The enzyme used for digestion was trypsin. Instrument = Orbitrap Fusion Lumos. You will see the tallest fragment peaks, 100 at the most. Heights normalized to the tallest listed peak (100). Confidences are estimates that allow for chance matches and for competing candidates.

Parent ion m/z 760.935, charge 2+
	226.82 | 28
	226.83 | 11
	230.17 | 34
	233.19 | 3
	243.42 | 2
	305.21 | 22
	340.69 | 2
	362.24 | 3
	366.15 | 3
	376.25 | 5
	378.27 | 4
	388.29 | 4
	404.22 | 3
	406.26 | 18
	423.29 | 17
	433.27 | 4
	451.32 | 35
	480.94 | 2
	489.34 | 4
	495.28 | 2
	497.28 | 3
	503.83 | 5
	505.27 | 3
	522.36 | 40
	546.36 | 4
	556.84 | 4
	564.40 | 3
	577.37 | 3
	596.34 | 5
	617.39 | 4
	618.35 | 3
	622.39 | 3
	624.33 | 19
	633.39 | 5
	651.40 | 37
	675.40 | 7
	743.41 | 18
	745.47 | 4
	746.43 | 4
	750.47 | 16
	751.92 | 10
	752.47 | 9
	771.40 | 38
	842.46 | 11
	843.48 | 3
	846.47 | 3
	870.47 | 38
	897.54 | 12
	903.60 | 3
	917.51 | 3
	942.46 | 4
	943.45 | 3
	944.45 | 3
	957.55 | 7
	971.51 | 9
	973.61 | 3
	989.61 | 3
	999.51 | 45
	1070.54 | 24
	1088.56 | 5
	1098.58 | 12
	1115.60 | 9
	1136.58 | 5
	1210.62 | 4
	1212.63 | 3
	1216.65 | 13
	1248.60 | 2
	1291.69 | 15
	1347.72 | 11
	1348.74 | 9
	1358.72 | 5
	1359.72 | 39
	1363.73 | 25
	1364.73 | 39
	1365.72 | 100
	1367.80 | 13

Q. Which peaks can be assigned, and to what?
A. {"451.32": "y1 +K(tmtpro)", "522.36": "y2 +A", "651.40": "y3 +E", "750.47": "y4 +V", "897.54": "y5 +F", "1115.60": "y6 +W(diox)", "406.26": "b1 +(tmtpro)-T", "624.33": "b2 +W(diox)", "771.40": "b3 +F", "870.47": "b4 +V", "999.51": "b5 +E", "1070.54": "b6 +A", "633.39": "y3-H2O", "1098.58": "y6-NH3", "378.27": "a1", "596.34": "a2", "743.41": "a3", "971.51": "a5", "366.15": "W(diox)F internal", "305.21": "intact tag"}

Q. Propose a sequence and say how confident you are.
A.
1. (tmtpro)-TW(diox)FVEAK(tmtpro) (90%)

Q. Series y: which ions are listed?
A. y1, y2, y3, y4, y5 and y6.

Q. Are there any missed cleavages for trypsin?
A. It has none.

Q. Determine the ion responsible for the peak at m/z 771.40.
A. The peak at m/z 771.40 comes from b3, that is, the first 3 residues (TWF), charge 1+.

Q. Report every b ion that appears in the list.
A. b1, b2, b3, b4, b5 and b6.